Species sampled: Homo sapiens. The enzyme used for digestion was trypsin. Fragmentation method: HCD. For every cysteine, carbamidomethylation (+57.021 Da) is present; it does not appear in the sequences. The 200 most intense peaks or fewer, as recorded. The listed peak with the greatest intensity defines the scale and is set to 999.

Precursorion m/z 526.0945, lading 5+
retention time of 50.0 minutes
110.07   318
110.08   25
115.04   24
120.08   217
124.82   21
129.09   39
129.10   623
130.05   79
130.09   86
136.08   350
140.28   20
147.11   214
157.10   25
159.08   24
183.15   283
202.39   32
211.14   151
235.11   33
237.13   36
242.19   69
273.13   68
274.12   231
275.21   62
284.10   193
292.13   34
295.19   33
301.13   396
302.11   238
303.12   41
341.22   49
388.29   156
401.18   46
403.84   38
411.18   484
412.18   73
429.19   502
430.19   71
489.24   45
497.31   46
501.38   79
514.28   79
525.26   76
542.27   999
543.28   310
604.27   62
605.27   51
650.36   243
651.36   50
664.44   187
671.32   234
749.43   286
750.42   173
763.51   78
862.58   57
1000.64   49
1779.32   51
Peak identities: 147.11 y1, 275.21 y2, 388.29 y3, 501.38 y4, 664.44 y5, 763.51 y6, 862.58 y7, 301.13 b2, 429.19 b3, 542.27 b4, 671.32 b5, 129.10 y1-H2O, 130.09 y1-NH3, 411.18 b3-H2O, 273.13 a2, 514.28 a4, 159.08 int(AS), 183.15 int(PL-CO), 211.14 int(PL), 235.11 int(SF), 237.13 int(HV), 242.19 int(LK), 292.13 int(YQ), 497.31 int(PLKAS), 110.07 imm(H), 120.08 imm(F), 136.08 imm(Y), 412.18 b3-H2O+i, 430.19 b3+i, 543.28 b4+i
Likeliest peptide: HYQIEPLKASPSFEHVVYLLKK [99%]
Mass error: +1.6 ppm | Matched intensity: 74% | Bonds covered: 11 of 21 | Neutral mass: 2625.436 Da | Order not shown by the fragments: H1-Y2, P6-H15